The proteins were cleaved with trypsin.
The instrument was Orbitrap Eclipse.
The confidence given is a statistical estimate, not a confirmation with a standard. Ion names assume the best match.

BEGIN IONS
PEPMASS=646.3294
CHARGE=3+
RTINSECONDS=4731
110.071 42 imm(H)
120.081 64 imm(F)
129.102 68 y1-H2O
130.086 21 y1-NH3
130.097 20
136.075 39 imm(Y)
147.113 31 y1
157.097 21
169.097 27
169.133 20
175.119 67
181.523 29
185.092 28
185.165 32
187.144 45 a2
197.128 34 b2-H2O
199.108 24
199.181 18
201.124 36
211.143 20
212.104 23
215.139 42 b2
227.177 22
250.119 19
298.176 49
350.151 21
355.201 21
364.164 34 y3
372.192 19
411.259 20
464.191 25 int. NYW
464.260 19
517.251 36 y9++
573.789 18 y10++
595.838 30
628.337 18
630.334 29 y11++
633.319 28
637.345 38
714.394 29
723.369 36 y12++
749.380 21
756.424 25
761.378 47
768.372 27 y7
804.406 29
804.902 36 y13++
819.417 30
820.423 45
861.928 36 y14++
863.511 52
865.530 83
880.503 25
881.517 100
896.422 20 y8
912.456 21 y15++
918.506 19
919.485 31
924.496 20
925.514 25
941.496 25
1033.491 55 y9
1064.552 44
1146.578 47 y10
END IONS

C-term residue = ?
Lysine (K).

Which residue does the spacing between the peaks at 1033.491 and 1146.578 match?
The spacing comes out at 113.087. That corresponds to leucine or isoleucine (L/I), residue mass 113.084.

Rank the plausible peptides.
LTNYWLLHQGFTVGC(+57.02)K [99%]

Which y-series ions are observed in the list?
y1, y3, y7, y8, y9, y10, y11, y12, y13, y14 and y15.

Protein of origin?
DNA-directed RNA polymerase subunit (POLR2A, S8EXC5), residues 678 to 693.

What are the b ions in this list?
b2.

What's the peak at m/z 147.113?
Identity of m/z 147.113: y1 - the last residue (K), charge 1+.